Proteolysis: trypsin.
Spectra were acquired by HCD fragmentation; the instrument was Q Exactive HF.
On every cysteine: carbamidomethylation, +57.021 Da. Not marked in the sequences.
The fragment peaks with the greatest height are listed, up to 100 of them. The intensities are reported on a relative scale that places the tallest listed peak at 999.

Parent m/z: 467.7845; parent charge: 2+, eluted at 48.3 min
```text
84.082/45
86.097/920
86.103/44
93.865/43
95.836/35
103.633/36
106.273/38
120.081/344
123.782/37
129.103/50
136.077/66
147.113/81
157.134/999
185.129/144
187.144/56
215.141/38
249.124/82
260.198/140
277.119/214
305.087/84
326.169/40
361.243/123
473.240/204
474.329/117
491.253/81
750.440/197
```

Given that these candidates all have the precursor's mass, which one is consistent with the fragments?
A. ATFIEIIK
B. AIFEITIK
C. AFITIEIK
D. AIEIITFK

B

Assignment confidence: 99%
Identified fragments: 147.113 -> y1, 260.198 -> y2, 361.243 -> y3, 474.329 -> y4, 750.440 -> y6, 185.129 -> b2, 129.103 -> y1-H2O, 157.134 -> a2, 187.144 -> int(IT-CO), 215.141 -> int(IT), 249.124 -> int(FE-CO), 277.119 -> int(FE), 491.253 -> int(FEIT), 84.082 -> imm(K-NH3), 86.097 -> imm(L/I), 120.081 -> imm(F)